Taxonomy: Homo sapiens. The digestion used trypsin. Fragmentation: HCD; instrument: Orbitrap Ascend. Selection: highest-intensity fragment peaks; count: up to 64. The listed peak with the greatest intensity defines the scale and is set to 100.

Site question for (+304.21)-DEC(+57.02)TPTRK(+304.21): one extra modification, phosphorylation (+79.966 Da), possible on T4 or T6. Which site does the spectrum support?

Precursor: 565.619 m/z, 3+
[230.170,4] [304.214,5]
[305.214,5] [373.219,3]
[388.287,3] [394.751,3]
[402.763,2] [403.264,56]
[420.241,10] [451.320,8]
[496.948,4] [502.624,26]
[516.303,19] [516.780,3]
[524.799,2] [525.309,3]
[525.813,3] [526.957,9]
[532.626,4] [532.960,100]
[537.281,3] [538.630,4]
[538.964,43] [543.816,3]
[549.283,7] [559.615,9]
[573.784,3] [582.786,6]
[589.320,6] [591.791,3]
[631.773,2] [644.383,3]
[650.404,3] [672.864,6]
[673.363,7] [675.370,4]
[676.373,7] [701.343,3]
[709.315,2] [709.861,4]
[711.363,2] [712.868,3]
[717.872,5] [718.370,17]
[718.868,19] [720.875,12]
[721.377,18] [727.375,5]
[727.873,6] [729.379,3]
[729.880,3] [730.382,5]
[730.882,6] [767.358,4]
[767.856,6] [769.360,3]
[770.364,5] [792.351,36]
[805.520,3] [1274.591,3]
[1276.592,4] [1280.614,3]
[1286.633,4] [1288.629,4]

Result: site T4, (+304.21)-DEC(+57.02)T(+79.97)PTRK(+304.21). For y4(2+) at 403.264 and y4 at 805.520, T4 gives a match and placement on T6 gives none.

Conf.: 99%
Fragment ions: 304.21 -> y2(2+), 305.21 -> intact tag, 394.75 -> y4-17(2+), 403.26 -> y4(2+), 420.24 -> b1, 451.32 -> y1, 524.80 -> y6-98(2+), 532.96 -> precursor-98(3+), 549.28 -> b2, 559.62 -> precursor-18(3+), 573.78 -> y6(2+), 589.32 -> y7-98(2+), 709.32 -> b3, 792.35 -> b4-98, 805.52 -> y4